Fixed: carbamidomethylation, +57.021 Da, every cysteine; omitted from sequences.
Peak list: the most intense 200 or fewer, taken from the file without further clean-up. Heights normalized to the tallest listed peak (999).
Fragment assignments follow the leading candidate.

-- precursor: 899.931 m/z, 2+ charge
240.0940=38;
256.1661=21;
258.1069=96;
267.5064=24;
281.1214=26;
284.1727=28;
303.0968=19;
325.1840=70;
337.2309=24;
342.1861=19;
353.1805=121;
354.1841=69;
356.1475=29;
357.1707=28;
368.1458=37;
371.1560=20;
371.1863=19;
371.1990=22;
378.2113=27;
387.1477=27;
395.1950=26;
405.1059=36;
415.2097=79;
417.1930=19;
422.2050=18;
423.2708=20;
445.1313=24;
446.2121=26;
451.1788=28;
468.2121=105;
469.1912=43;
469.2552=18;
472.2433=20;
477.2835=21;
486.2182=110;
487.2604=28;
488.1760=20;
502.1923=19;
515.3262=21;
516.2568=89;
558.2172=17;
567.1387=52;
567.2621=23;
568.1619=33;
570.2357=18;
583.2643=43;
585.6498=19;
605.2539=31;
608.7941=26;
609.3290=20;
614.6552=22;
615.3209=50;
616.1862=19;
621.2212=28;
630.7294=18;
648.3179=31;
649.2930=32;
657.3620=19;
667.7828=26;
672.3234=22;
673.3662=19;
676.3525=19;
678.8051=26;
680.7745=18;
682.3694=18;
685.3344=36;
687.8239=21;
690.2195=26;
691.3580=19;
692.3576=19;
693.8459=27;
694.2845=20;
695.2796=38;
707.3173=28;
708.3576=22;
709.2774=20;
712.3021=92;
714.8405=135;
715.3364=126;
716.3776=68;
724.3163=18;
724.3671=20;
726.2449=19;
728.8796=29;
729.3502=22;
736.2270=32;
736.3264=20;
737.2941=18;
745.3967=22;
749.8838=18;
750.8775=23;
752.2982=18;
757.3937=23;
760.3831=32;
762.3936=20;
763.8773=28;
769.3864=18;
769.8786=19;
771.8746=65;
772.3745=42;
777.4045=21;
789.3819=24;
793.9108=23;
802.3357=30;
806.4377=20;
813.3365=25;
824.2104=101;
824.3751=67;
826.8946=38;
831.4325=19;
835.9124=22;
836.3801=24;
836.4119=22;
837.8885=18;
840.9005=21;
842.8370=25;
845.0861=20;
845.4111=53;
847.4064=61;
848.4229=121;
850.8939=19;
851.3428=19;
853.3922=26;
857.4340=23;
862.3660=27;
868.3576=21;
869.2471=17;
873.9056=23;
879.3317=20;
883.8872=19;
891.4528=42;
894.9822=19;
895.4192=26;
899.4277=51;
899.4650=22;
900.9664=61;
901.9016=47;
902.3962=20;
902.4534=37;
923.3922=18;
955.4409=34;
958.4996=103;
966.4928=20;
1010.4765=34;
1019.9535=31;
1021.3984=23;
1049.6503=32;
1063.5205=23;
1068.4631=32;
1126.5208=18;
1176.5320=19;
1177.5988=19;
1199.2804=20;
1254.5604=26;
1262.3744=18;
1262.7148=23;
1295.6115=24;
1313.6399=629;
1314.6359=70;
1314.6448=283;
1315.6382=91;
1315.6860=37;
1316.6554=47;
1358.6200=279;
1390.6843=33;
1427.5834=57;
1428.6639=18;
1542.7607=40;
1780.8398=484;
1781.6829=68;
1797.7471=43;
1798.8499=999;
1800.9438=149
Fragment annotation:
y2 +HK	284.1727
y3 +M	415.2097
y4 +T	516.2568
y5 +V	615.3209
y6 +T	716.3776
y7 +E	845.4111
y8 +L	958.4996
y10++ +EE	608.7941
y11 +P	1313.6399
y12 +D	1428.6639
y12++	714.8405
b2 +EQ	258.1069
b3 +L	371.1990
b4 +D	486.2182
b5 +P	583.2643
b6 +E	712.3021
y11-H2O	1295.6115
y11-H2O++	648.3179
y14-NH3++	826.8946
b2-H2O	240.0940
b3-H2O	353.1805
b4-H2O	468.2121
b4-NH3	469.1912
b6-NH3	695.2796
prec	1798.8499
y12++ M+1	715.3364
y11 M+1	1314.6359
y11 M+1	1314.6448
y11 M+2	1315.6382
Potential peptides:
1) EQLDPEELETVTMHK (99%)
Modified residues: none | Chemical formula: C76H123N19O29S | Explained intensity: 43% | Backbone bonds with an ion: 12 of 14 | Measured neutral mass: 1797.847 Da

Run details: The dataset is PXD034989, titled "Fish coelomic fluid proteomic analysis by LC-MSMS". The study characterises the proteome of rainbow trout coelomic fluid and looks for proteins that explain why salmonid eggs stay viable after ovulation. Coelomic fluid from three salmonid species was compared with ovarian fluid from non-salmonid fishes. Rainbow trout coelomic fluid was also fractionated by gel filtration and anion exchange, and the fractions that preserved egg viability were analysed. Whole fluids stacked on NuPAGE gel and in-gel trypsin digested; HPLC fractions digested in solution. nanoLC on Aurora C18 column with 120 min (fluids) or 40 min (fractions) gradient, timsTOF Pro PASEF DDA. Proteolytic enzyme: trypsin. The experiment used timsTOF Pro as its mass spectrometer.